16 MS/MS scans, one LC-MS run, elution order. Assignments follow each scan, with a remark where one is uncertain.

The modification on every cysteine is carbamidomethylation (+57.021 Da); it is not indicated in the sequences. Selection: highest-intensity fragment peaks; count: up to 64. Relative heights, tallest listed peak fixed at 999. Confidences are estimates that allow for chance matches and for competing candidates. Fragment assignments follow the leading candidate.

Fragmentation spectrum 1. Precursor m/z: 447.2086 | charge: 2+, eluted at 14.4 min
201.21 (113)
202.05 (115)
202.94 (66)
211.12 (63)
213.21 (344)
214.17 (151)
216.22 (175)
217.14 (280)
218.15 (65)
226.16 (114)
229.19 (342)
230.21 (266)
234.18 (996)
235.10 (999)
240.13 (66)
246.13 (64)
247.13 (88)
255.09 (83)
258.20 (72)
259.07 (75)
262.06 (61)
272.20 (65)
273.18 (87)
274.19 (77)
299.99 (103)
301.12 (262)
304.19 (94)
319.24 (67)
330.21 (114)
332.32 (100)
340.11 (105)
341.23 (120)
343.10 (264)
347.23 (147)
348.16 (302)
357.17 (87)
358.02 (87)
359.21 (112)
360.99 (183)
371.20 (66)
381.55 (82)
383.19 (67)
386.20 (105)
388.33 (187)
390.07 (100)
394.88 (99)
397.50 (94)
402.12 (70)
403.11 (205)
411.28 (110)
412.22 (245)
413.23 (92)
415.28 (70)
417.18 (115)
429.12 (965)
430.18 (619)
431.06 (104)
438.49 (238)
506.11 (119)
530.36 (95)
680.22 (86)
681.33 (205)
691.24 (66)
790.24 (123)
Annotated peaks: nothing assigned
Top candidate: no peptide assigned

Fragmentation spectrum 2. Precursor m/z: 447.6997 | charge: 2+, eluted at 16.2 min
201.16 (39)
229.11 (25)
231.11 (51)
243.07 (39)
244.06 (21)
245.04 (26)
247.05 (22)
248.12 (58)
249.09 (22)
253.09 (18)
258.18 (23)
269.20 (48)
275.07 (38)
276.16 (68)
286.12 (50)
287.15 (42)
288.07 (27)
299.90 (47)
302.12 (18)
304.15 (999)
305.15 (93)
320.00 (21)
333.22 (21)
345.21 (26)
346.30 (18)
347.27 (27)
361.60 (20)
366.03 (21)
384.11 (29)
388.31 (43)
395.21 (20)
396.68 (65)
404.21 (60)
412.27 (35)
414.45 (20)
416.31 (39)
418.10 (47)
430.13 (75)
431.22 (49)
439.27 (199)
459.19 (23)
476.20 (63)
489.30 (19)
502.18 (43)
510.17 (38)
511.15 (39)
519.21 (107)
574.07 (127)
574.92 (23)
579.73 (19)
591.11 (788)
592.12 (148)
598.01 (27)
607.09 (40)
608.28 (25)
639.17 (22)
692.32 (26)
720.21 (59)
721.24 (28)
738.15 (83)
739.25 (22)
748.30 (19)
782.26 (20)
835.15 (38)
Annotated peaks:
mz,ion
304.15,y2
607.09,y5
738.15,y6
345.21,b3
476.20,b4
591.11,b5
286.12,y2-H2O
459.19,b4-NH3
574.07,b5-NH3
574.92,b5-NH3 13C
592.12,b5 13C
739.25,y6 13C
Top candidate: RMGMDER (95%)
Matched intensity: 54%

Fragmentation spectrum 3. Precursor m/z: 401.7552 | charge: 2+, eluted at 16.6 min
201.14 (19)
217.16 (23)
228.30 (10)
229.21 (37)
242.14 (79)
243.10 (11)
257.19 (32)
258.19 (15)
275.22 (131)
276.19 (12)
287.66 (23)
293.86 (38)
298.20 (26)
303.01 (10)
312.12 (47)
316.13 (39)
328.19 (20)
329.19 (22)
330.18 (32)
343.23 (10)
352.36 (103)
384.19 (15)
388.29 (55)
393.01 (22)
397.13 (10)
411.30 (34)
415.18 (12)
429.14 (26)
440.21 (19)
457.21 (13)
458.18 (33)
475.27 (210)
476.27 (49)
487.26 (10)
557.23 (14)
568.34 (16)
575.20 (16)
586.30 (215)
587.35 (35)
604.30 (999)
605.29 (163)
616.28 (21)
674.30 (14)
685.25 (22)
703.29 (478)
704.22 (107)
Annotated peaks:
mz,ion
275.22,y2
388.29,y3
475.27,y4
604.30,y5
703.29,y6
352.36,y6(2+)
257.19,y2-H2O
458.18,y4-NH3
586.30,y5-H2O
476.27,y4 13C
605.29,y5 13C
704.22,y6 13C
Top candidate: VVESLKK (95%)
Matched intensity: 77%

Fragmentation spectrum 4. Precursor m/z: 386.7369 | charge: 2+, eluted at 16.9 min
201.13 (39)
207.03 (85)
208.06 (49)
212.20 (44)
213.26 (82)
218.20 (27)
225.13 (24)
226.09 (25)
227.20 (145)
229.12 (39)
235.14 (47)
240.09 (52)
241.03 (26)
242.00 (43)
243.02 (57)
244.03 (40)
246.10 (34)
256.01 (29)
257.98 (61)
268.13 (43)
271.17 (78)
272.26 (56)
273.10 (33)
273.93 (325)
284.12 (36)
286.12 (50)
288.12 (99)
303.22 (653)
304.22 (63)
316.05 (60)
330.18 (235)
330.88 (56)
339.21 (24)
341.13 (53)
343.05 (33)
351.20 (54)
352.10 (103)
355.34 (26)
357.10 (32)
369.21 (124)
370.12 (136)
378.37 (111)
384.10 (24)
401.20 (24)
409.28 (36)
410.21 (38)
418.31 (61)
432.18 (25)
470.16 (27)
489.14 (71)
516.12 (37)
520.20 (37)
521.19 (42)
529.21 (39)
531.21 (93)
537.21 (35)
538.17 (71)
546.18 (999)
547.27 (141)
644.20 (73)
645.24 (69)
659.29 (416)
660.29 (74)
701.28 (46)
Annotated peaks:
mz,ion
303.22,y2
418.31,y3
546.18,y5
273.93,y5(2+)
659.29,y6
330.18,y6(2+)
227.20,b2
284.12,b3
355.34,b4
470.16,b5
547.27,y5 13C
660.29,y6 13C
Top candidate: ILGADKR (80%)

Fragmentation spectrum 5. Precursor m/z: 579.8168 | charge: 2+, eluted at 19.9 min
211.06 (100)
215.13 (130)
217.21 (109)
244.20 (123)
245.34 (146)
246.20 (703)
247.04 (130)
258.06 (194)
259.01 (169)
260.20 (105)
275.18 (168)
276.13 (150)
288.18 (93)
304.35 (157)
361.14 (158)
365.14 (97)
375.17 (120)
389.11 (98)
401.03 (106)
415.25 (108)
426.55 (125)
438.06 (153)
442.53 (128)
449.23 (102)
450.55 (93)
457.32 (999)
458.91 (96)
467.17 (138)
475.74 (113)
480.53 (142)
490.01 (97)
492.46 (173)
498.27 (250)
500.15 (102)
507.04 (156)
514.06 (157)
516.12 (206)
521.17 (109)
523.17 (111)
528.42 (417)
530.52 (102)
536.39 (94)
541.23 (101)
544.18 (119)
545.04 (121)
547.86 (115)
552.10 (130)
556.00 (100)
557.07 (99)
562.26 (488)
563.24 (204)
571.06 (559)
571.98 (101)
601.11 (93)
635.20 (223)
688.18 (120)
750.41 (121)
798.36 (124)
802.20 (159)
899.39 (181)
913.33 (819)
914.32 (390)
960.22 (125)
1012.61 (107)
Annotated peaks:
mz,ion
246.20,y2
361.14,y3
498.27,b4
635.20,b5
798.36,b6
913.33,b7
457.32,b7(2+)
1012.61,b8
365.14,b3-H2O
571.06,p-H2O(2+)
914.32,b7 13C
Top candidate: LLRDHYDVK (95%)
Matched intensity: 37%

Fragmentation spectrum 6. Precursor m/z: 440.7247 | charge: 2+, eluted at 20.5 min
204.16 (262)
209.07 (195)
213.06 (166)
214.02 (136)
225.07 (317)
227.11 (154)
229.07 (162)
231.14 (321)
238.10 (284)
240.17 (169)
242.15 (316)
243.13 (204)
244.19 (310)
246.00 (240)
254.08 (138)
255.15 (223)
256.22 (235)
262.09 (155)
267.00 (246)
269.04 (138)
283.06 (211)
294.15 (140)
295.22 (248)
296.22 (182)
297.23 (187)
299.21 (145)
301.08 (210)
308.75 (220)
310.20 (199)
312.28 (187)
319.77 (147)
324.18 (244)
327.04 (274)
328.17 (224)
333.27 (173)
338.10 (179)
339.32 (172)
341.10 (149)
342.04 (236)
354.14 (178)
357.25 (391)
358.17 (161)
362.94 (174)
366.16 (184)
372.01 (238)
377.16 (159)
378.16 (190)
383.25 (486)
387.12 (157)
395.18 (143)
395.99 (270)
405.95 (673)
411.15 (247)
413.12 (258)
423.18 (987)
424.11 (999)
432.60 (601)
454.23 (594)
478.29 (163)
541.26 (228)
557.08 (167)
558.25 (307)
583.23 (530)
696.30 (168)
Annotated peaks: nothing assigned
Top candidate: not identified

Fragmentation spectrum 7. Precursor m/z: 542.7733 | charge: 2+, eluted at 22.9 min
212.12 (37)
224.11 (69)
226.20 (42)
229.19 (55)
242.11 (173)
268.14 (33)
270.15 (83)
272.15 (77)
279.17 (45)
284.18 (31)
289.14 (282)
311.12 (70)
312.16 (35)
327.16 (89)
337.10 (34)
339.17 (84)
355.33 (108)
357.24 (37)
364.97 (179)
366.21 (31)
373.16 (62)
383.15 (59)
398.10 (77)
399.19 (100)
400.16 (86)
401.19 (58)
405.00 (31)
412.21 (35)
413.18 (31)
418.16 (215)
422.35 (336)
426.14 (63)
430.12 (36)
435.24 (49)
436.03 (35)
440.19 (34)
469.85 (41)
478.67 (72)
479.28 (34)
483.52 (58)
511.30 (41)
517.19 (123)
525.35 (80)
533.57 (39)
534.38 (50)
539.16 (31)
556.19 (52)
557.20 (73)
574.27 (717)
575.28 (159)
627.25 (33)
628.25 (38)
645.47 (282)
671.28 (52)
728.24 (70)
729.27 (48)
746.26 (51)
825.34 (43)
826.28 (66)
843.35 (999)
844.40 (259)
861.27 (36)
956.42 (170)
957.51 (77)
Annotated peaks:
mz,ion
556.19,y4
627.25,y5
843.35,y7
422.35,y7(2+)
956.42,y8
242.11,b2
272.15,y2-H2O
539.16,y4-NH3
825.34,y7-H2O
826.28,y7-NH3
224.11,b2-H2O
311.12,b3-H2O
440.19,b4-H2O
511.30,b5-H2O
844.40,y7 13C
957.51,y8 13C
Top candidate: KLSEAEHDR (75%)

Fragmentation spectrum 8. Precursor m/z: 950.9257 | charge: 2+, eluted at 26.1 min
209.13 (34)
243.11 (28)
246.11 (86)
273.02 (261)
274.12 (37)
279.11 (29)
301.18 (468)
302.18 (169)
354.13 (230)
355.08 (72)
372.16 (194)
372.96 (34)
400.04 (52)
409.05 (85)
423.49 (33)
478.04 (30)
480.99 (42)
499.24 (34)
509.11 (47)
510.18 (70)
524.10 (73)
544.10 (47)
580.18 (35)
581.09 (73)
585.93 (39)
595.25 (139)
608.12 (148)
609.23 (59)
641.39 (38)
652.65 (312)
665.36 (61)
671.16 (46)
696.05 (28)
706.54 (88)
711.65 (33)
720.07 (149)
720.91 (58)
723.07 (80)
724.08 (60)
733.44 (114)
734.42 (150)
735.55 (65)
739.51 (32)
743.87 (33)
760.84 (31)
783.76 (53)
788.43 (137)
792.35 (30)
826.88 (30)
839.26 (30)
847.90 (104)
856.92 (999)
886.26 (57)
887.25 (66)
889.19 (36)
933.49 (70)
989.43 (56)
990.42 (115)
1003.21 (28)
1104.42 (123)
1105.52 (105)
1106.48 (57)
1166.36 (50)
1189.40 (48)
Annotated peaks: nothing assigned
Top candidate: not identified

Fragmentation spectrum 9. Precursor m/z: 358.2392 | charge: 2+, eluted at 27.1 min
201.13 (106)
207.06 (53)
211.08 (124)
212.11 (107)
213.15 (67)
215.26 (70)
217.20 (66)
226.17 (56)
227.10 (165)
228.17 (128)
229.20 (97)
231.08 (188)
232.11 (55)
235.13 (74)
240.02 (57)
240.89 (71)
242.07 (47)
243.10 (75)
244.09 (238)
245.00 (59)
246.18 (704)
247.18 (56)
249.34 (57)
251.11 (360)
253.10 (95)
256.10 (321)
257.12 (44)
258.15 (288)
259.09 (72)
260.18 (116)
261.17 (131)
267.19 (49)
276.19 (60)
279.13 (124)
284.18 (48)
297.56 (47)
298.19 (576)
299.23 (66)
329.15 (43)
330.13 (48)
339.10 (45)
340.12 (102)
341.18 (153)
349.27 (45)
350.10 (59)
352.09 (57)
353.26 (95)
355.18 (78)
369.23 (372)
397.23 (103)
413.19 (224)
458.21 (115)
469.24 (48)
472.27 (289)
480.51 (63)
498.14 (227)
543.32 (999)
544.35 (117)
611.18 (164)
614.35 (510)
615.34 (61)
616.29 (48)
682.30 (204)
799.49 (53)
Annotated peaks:
mz,ion
246.18,y2
472.27,y4
543.32,y5
614.35,y6
244.09,b3
341.18,y3-H2O
226.17,b3-H2O
339.10,b4-H2O
329.15,a4
544.35,y5 13C
615.34,y6 13C
Top candidate: TAALIVK (70%)

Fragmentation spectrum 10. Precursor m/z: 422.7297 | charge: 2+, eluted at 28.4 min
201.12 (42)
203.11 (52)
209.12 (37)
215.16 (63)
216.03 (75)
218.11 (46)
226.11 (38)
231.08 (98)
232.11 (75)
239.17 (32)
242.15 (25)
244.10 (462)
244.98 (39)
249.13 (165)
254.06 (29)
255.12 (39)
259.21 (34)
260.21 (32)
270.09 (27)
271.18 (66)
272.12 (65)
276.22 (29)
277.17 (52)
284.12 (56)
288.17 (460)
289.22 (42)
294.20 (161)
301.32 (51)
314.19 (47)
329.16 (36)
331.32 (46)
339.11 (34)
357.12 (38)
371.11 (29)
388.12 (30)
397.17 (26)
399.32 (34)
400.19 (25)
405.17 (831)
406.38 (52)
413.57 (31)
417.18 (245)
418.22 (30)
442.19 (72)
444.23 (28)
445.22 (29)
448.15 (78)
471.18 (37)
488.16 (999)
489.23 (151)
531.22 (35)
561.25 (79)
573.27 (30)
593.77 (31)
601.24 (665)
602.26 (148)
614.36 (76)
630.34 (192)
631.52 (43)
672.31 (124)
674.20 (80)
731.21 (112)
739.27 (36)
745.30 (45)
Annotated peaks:
mz,ion
288.17,y2
417.18,y3
488.16,y4
601.24,y5
672.31,y6
244.10,b3
357.12,b4
270.09,y2-H2O
471.18,y4-NH3
226.11,b3-H2O
339.11,b4-H2O
216.03,a3
418.22,y3 13C
489.23,y4 13C
602.26,y5 13C
Top candidate: DGALAEIR (90%)
Matched intensity: 50%

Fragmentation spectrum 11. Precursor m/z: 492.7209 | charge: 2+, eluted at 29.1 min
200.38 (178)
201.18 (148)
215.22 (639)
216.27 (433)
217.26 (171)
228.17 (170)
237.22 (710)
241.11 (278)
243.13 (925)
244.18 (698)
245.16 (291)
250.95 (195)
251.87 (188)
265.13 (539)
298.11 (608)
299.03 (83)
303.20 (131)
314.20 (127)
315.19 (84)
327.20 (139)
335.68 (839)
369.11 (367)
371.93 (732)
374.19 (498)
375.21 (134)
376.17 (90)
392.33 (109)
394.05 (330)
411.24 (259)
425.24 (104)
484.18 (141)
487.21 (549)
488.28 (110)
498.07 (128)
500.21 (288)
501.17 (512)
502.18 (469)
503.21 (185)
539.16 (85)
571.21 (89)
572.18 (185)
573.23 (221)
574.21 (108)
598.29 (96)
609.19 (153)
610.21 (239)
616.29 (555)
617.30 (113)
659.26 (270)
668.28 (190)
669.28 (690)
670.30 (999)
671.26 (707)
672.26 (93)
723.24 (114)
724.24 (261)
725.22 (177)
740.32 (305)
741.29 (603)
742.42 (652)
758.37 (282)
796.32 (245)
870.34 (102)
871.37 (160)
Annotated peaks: nothing assigned
Top candidate: unassigned

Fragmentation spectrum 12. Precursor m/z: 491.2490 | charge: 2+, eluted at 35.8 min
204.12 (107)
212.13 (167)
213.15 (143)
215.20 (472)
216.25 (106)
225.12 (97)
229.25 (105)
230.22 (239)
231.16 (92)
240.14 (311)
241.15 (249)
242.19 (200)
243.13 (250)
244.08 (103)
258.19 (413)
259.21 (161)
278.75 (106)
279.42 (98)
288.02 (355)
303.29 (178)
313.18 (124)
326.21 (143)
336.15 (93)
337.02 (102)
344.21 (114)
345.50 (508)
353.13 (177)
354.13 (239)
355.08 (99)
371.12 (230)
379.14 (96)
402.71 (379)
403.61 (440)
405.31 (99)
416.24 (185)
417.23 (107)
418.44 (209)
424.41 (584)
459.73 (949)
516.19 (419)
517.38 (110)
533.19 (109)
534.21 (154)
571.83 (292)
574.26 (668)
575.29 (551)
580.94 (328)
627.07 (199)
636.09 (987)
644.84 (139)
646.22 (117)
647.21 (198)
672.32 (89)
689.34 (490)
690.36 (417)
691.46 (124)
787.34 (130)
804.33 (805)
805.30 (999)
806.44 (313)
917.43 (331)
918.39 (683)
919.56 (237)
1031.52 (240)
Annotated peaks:
mz,ion
230.22,y4(2+)
574.26,y5
288.02,y5(2+)
689.34,y6
345.50,y6(2+)
636.09,b5
672.32,y6-NH3
Top candidate: EYDDIAKK (50%)

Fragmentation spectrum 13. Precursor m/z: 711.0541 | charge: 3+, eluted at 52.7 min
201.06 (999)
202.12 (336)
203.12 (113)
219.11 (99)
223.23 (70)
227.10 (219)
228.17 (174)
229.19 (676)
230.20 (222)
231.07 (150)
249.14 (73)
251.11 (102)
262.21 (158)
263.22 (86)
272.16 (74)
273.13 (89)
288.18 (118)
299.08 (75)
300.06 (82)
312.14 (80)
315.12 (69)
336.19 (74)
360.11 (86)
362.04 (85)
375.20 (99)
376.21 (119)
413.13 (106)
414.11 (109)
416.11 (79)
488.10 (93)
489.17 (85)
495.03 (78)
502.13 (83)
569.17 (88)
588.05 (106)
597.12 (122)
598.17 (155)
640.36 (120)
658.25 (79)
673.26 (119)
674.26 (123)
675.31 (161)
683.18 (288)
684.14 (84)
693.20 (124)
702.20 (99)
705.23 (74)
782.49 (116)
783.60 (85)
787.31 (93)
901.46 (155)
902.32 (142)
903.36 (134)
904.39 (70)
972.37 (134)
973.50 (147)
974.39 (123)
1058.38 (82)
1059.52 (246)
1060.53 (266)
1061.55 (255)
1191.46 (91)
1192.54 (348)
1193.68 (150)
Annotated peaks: nothing assigned
Top candidate: unidentified

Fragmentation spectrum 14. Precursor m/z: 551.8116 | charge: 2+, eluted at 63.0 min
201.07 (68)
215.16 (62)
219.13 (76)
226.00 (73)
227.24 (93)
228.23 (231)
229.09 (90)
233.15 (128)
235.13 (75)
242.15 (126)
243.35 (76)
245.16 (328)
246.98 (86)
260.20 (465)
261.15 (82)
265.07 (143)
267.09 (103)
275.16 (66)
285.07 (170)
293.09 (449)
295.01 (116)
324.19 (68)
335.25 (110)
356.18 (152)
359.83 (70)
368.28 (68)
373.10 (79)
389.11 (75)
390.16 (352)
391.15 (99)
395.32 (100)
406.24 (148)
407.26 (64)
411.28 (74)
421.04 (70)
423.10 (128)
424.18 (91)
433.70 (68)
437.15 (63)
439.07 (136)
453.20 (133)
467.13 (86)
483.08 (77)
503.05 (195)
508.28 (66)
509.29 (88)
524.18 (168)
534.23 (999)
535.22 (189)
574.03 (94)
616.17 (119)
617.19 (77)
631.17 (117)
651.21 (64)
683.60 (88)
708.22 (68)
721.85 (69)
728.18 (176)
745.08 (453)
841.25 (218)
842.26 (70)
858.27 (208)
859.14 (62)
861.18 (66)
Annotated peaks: nothing assigned
Top candidate: unidentified

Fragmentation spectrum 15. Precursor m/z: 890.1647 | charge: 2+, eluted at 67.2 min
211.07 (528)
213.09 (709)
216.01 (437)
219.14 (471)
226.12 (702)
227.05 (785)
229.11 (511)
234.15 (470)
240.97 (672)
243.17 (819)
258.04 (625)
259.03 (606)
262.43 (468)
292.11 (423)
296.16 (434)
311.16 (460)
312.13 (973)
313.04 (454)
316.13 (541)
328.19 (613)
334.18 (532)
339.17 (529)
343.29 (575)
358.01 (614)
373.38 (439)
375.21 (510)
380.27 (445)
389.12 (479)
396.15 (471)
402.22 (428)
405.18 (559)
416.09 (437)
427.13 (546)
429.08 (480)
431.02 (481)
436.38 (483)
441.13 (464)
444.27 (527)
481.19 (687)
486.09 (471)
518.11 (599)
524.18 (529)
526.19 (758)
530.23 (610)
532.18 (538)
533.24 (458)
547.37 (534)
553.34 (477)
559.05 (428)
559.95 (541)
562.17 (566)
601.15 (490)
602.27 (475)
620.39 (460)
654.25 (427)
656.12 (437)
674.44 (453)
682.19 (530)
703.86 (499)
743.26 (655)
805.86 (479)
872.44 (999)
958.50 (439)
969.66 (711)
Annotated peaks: nothing assigned
Top candidate: unknown

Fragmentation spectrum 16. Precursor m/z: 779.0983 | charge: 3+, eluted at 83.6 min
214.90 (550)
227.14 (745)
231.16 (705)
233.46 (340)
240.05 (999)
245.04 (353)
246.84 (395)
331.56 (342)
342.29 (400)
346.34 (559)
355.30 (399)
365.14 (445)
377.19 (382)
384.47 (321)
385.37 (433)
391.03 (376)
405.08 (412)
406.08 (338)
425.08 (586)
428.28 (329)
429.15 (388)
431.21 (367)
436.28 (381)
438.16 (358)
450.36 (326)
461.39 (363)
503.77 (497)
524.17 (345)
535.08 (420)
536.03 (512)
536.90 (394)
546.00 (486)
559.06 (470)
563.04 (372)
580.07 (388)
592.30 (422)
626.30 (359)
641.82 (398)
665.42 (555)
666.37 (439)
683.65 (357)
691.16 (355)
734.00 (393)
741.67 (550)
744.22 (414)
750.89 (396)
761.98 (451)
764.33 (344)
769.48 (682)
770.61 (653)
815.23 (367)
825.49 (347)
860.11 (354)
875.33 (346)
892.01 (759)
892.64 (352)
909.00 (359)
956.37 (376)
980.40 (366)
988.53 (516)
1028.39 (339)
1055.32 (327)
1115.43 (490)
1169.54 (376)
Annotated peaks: nothing assigned
Top candidate: unidentified

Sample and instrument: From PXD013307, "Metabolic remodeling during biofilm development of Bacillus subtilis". Organism of origin: Bacillus subtilis subsp. subtilis NCIB 3610 = ATCC 6051 = DSM 10. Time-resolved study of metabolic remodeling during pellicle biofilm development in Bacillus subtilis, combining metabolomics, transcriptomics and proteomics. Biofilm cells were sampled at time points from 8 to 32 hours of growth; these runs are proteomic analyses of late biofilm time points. Recorded for this sample: strain: NCIB 3610; material: pellicle biofilm cells; time: 32 h. Digest: trypsin. Fragmentation was done with HCD. Expect fragment mass errors of up to 0.5 m/z.